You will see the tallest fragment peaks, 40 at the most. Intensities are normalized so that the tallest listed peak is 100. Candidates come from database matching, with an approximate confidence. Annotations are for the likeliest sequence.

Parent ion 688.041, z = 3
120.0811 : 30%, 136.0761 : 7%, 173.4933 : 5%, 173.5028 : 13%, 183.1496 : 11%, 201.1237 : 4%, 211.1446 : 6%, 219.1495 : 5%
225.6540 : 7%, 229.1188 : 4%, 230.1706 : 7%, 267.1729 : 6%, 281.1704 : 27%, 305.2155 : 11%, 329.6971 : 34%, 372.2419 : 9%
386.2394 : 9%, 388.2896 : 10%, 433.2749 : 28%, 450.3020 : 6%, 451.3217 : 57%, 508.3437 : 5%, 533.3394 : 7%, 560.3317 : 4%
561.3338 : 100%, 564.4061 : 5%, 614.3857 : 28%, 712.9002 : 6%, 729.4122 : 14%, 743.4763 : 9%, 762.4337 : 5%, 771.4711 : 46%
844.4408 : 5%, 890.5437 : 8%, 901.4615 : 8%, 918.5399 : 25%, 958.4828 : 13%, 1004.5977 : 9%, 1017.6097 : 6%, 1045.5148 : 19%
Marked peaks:
120.0811: imm F
136.0761: imm Y
183.1496: int PL-CO
211.1446: int PL
305.2155: intact tag
433.2749: b_1
451.3217: y_1
533.3394: a_2
561.3338: b_2
614.3857: y_2
729.4122: y_3
743.4763: a_4
771.4711: b_4
844.4408: y_4
890.5437: a_5
901.4615: y_5
918.5399: b_5
958.4828: y_6
1017.6097: b_6
1045.5148: y_7
Matches: {"(tmtpro)-QQPLFVSGGDDYK(tmtpro)": "99%"}
Modifications: a TMTpro tag on the N-terminus and a TMTpro tag on K13
Molecular formula: C81[13C]14H146N18[15N]4O28
Bond coverage: 11 of 12
Protein's organism: Mus musculus
Neutral mass: 2061.101 Da
Order taken from the database: P3-L4

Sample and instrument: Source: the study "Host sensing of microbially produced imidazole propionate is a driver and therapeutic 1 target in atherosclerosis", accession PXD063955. The sample derives from Mus musculus. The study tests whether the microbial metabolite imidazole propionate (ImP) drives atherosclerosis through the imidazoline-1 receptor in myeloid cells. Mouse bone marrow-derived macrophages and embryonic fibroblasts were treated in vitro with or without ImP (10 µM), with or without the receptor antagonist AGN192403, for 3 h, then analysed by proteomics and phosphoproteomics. Proteolysis: trypsin. Mass spectrometer Orbitrap Fusion, fragmentation HCD.